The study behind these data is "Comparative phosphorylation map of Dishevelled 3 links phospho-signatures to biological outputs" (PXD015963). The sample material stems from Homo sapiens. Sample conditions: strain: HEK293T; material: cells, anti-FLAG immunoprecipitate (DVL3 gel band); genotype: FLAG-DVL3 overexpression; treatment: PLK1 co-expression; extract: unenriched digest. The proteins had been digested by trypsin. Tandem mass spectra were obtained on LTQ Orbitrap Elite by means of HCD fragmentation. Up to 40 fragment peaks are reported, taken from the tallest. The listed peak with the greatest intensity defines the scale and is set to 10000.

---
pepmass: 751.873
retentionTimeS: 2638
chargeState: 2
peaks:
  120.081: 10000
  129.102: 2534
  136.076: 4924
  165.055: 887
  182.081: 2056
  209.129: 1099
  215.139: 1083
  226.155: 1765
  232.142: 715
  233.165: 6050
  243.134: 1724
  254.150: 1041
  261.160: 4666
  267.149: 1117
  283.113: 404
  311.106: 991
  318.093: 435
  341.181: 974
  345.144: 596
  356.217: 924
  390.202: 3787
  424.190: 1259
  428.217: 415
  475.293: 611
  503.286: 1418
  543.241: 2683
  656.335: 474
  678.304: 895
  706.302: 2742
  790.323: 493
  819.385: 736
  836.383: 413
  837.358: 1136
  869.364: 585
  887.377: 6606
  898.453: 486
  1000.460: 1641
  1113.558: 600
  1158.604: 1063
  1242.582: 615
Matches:
  FLELLPKDSDYY - 99%
Elemental formula: C72H103N13O22
Monoisotopic mass: 1501.7341 Da
Cleavages seen: 7 of 11
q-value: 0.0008
Protein's organism: Homo sapiens
Specificity: one end was not made by the enzyme
Order taken from the database: F1-L2, K7-D10
Matched peaks: 182.081 y1 +Y, 345.144 y2 +Y, 790.323 y6, 887.377 y7 +P, 1000.460 y8 +L, 1242.582 y10 +EL, 261.160 b2 +FL, 390.202 b3 +E, 503.286 b4 +L, 1158.604 b10, 869.364 y7-H2O, 233.165 a2, 475.293 a4, 215.139 int LE-CO, 226.155 int PK, 243.134 int LE, 318.093 int DSD, 341.181 int PKD, 356.217 int LEL, 543.241 int PKDSD, 706.302 int PKDSDY, 120.081 Imm-F, 136.076 Imm-Y